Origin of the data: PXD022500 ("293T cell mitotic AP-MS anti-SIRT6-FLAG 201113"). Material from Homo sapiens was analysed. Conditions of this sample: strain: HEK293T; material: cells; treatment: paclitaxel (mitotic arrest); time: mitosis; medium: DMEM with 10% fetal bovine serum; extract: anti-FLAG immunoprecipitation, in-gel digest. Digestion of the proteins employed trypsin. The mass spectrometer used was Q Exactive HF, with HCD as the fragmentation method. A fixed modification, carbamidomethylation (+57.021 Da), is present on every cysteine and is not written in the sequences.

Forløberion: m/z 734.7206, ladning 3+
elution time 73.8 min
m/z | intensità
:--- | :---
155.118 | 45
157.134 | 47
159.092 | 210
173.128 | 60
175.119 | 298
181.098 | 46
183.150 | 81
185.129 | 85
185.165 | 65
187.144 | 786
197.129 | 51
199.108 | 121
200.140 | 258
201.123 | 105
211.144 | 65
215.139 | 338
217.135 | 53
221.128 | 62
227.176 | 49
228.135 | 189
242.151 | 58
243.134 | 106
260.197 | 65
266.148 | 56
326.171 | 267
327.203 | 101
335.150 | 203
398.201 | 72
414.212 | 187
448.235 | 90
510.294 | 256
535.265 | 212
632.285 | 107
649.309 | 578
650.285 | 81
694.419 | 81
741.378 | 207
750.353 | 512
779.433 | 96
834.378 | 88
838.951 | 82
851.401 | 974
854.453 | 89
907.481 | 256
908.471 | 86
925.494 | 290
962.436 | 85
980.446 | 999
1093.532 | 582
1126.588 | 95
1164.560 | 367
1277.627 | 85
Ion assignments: 175.119 [y1 +R], 335.150 [y2 +C], 448.235 [y3 +L], 535.265 [y4 +S], 649.309 [y5 +N], 750.353 [y6 +T], 851.401 [y7 +T], 980.446 [y8 +E], 1093.532 [y9 +L], 1164.560 [y10 +A], 215.139 [b2 +TL], 741.378 [b7], 854.453 [b8 +L], 925.494 [b9 +A], 632.285 [y5-17], 834.378 [y7-17], 962.436 [y8-18], 197.129 [b2-18], 398.201 [b4-18], 907.481 [b9-18], 908.471 [b9-17], 187.144 [a2], 157.134 [internal LA-28], 173.128 [internal LS-28], 183.150 [internal PL-28], 185.129 [internal LA], 201.123 [internal LS], 211.144 [internal PL], 243.134 [internal LE], 326.171 [internal PLD], 510.294 [internal PLDLA]
Call: TLSNPLDLALALETTNSLCR
Chance of being right: 99%
Formula: C93H160N26O33S | Monoisotopic mass: 2201.1362 Da | Precursor error: +1.7 ppm | Explained intensity: 80% | Cleavages seen: 14 of 19 | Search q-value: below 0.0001 | From protein: SURP and G-patch domain-containing protein 2 (SUGP2, Q8IX01) | Organism: Homo sapiens | Order not shown by the fragments: T1-L2, S3-D7